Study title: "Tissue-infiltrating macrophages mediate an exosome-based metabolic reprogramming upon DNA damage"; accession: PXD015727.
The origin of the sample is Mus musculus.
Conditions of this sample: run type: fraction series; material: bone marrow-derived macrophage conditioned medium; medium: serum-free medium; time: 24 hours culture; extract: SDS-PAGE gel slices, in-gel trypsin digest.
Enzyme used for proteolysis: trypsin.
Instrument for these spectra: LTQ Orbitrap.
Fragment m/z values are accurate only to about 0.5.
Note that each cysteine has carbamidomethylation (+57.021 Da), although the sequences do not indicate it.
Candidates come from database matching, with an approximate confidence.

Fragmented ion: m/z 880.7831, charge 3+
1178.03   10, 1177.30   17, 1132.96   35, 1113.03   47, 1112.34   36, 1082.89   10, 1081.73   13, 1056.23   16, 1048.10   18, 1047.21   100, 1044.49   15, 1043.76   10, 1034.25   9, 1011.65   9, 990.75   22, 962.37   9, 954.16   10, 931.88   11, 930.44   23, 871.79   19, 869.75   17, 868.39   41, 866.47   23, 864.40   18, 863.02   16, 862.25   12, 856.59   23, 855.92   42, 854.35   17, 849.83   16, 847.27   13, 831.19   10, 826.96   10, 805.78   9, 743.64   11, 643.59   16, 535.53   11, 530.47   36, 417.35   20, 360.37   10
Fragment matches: 360.37 is b4; 417.35 is y3; 530.47 is y4; 643.59 is y5; 847.27 is b16-H2O++; 855.92 is b16++; 868.39 is y15++; 930.44 is y8; 990.75 is b19-H2O++; 1043.76 is y9; 1047.21 is b20-H2O++; 1056.23 is b20++; 1113.03 is b21++
Sequence: SSGQPVTFTDIFGM(+15.99)LIGETLIQNR [fairly confident]
Elemental formula: C116H186N30O38S; Calculated monoisotopic mass: 2639.3265 Da; Backbone bonds with an ion: 7 of 23; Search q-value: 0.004; Source protein: Cytosolic phospholipase A2 (Pla2g4a, P47713); Location: 284-307; Measured neutral mass: 2639.327 Da; Order not fixed by the main ion series: S1-Q4, P5-T9, D10-L15, G17-T19, Q22-R24